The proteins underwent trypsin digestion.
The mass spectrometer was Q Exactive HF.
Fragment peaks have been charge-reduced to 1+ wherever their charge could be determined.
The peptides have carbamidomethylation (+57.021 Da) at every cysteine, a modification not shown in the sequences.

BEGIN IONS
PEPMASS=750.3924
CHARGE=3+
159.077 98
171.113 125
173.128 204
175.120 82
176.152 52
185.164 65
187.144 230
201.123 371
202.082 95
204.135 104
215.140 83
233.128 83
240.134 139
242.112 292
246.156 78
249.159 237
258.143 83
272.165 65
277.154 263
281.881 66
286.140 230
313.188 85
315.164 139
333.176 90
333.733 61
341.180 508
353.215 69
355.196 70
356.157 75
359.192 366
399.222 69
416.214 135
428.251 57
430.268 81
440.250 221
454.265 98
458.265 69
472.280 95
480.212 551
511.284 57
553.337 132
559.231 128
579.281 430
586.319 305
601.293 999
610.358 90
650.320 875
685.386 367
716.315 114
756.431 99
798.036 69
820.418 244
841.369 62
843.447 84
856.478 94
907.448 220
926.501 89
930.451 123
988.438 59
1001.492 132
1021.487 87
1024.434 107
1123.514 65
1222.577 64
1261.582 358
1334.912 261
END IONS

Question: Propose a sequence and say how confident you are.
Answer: VTGTVIGIDLGTTNSAVAVM(+15.99)EGK (prob. 0.99)

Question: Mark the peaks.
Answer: y2 +GK = 204.135, y3 +E = 333.176, y4 +M(+15.99) = 480.212, y5 +V = 579.281, y6 +A = 650.320, y8 +AV = 820.418, y9 +S = 907.448, y10 +N = 1021.487, b2 +VT = 201.123, b3 +G = 258.143, b4 +T = 359.192, b5 +V = 458.265, b9 = 856.478, y3-H2O = 315.164, y4-CH4SO = 416.214, y6-CH4SO = 586.319, y7-CH4SO = 685.386, b3-H2O = 240.134, b4-H2O = 341.180, b5-H2O = 440.250, b6-H2O = 553.337, b7-H2O = 610.358, a2 = 173.128, a5 = 430.268, int(TG) = 159.077, int(IG) = 171.113, int(NS) = 202.082, int(GID) = 286.140, int(IGID) = 399.222

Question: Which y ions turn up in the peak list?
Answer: y2, y3, y4, y5, y6, y8, y9 and y10.

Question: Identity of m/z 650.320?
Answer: That peak, m/z 650.320, is y6: the last 6 residues (AVMEGK), charge 1+.

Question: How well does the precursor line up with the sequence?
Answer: Calculation gives m/z 750.3946, hence an error of -3.0 ppm.

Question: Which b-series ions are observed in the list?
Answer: b2, b3, b4, b5 and b9.